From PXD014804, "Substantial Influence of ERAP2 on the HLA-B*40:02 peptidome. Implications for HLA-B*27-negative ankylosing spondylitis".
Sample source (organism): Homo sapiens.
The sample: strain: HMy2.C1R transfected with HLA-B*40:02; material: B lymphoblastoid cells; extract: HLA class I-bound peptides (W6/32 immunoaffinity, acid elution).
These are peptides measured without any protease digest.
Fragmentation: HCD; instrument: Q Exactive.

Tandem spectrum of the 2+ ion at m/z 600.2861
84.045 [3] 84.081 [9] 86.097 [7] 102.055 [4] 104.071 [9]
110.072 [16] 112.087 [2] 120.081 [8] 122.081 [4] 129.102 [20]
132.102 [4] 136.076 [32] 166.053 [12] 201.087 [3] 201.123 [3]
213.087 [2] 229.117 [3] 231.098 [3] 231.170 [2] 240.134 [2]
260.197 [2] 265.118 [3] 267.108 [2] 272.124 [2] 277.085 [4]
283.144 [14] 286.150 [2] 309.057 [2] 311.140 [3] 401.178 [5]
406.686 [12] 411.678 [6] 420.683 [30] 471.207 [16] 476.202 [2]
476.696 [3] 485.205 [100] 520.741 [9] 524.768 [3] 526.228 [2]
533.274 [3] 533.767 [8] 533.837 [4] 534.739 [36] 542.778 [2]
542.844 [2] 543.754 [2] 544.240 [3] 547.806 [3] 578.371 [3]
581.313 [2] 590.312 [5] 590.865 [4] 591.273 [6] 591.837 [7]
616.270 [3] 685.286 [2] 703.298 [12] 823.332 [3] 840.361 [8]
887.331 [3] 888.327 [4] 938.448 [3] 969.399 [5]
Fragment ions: y(1) (132.10); y(2) (231.17); b(2) (286.15); b(3) (401.18); b(5) (616.27); b(6) (703.30); b(7) (840.36); b(7)^2 (420.68); b(8) (969.40); b(8)^2 (485.21); b(9)^2 (534.74); b(6)-H2O (685.29); b(7)-NH3 (823.33); b(7)-H2O^2 (411.68); b(8)-H2O^2 (476.20); b(8)-NH3^2 (476.70); b(9)-NH3^2 (526.23); int EV-CO (201.12); int EV (229.12); int HE (267.11); imm(E-H2O) (84.05); imm(L/I) (86.10); imm(E) (102.06); imm(H) (110.07); imm(R-NH3) (112.09)
Candidate: REDQSSHEVL
Probability correct: 99%
Molecular formula: C48H78N16O20
Theoretical neutral mass: 1198.5578 Da
Intensity explained: 53%
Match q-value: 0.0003
Source protein: Probable E3 ubiquitin-protein ligase HECTD4 (HECTD4, Q9Y4D8)
Protein positions: 1536-1545
Stretches of unproven order: R1-E2, Q4-S5